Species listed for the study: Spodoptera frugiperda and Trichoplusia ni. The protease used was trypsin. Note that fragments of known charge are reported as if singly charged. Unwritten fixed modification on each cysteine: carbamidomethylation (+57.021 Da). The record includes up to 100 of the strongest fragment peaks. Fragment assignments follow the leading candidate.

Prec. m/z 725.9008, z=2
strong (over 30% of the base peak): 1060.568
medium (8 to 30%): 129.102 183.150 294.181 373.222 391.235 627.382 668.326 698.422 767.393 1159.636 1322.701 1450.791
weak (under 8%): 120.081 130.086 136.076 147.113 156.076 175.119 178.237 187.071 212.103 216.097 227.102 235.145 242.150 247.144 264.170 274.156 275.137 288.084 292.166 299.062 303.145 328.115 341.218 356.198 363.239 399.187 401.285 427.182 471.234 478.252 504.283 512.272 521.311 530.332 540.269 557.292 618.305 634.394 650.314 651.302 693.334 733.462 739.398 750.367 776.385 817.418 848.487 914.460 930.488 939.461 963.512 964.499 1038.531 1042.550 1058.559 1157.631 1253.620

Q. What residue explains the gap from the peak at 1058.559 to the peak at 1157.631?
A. The gap is 99.072, which matches valine (V), residue mass 99.068.

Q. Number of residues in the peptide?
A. It contains 12 residues.

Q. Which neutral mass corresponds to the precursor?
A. 1449.787 Da, the result of (m/z minus 1.00728) times 2.

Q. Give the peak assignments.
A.
ion	m/z
y1 +K	147.113
y2 +F	294.181
y4 +QV	521.311
y5 +L	634.394
y6 +V	733.462
y7 +D	848.487
y8 +D	963.512
y9 +P	1060.568
y10 +V	1159.636
y11 +Y	1322.701
b2 +KY	292.166
b3 +V	391.235
b7	817.418
b8 +L	930.488
b9 +Q	1058.559
b10 +V	1157.631
y1-H2O	129.102
y1-NH3	130.086
y4-NH3	504.283
y9-H2O	1042.550
b2-H2O	274.156
b2-NH3	275.137
b3-H2O	373.222
a2	264.170
a3	363.239
p	1450.791
int(LQ)	242.150
int(VF)	247.144
int(PDD)	328.115
int(VLQ)	341.218
int(VPDD)	427.182
int(PDDVL)	540.269
int(PDDVLQ)	668.326
F immonium	120.081
Y immonium	136.076

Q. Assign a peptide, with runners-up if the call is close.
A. KYVPDDVLQVFK, probability 0.99

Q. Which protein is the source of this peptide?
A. Bleomycin hydrolase (LOC113502864, A0A7E5WI75, Trichoplusia ni), residues 451 to 462.

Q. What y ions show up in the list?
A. y1, y2, y4, y5, y6, y7, y8, y9, y10 and y11.